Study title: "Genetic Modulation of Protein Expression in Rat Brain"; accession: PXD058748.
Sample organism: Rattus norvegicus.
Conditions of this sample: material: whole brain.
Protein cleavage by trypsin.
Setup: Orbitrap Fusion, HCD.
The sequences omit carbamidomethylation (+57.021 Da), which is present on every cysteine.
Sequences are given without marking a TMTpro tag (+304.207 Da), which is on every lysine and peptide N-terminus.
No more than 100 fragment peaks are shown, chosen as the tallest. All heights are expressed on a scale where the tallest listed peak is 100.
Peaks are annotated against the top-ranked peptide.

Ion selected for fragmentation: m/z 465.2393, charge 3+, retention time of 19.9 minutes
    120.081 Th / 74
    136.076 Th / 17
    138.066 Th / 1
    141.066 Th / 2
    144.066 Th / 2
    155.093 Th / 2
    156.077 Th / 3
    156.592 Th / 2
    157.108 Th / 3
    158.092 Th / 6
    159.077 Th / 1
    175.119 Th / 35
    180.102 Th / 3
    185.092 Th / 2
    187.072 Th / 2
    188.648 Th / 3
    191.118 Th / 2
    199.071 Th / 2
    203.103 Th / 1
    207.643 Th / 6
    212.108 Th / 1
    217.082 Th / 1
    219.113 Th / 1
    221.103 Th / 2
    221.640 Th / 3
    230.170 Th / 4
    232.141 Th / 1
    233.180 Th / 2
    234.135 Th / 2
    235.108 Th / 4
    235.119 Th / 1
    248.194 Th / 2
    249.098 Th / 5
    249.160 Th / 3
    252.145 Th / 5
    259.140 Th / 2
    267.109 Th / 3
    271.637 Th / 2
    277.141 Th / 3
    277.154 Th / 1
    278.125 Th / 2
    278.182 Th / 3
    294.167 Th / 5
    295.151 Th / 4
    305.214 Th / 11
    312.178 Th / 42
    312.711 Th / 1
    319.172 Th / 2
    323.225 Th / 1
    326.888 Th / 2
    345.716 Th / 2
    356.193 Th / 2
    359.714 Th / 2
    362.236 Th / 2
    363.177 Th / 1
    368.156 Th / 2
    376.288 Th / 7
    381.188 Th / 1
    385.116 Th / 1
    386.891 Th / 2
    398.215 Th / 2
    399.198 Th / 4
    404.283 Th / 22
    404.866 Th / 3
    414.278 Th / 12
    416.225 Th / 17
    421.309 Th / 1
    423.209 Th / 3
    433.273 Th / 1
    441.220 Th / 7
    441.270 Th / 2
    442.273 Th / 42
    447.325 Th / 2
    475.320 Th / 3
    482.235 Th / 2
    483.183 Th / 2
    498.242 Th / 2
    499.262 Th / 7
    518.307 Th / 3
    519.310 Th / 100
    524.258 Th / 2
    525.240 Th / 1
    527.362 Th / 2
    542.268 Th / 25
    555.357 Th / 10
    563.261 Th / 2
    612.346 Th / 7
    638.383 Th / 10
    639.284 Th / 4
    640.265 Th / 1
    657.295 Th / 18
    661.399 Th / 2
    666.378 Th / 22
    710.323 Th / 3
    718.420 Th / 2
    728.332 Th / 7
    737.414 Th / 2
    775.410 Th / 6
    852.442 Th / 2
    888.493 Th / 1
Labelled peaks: y1+ 175.12, y2+ 312.18, y2++ 156.59, y3+ 441.22, y4+ 542.27, y4++ 271.64, y5+ 657.30, y6+ 728.33, b1+ 404.28, b2+ 519.31, b3+ 666.38, b4+ 737.41, b5+ 852.44, y1-H2O+ 157.11, y1-NH3+ 158.09, y2-H2O+ 294.17, y2-NH3+ 295.15, y3-H2O+ 423.21, y3-H2O++ 212.11, y4-H2O+ 524.26, y4-NH3+ 525.24, y5-H2O+ 639.28, y5-NH3+ 640.27, y6-H2O+ 710.32, a1+ 376.29, a3+ 638.38, internal AD-CO 159.08, internal AD 187.07, internal FA-CO 191.12, internal DT-H2O 199.07, internal DT 217.08, internal FA 219.11, internal EH-H2O 249.10, internal EH 267.11, internal TEH 368.16, internal DTEH 483.18, F immonium 120.08, whole tag 305.21
Best match: VDFADTEHR
Chance of being right: 0.99
Lower-ranked matches: none
PTMs: only the fixed ones
Molecular formula: C54[13C]7H93N15[15N]2O20
Theoretical neutral mass: 1392.6958 Da
Explained intensity: 65%
Source protein: RNA-binding protein 15 (Rbm15, M0R3Z8)
Location: 523-531
Organism: Rattus norvegicus
Observed mass: 1392.696 Da
Likely interfering peptide: HIYLM(+15.99)PSGR (3+), giving y2+ 232.14, y3+ 319.17, y4+ 416.23, b2+ 555.36, y5+ 563.26, b3+ 718.42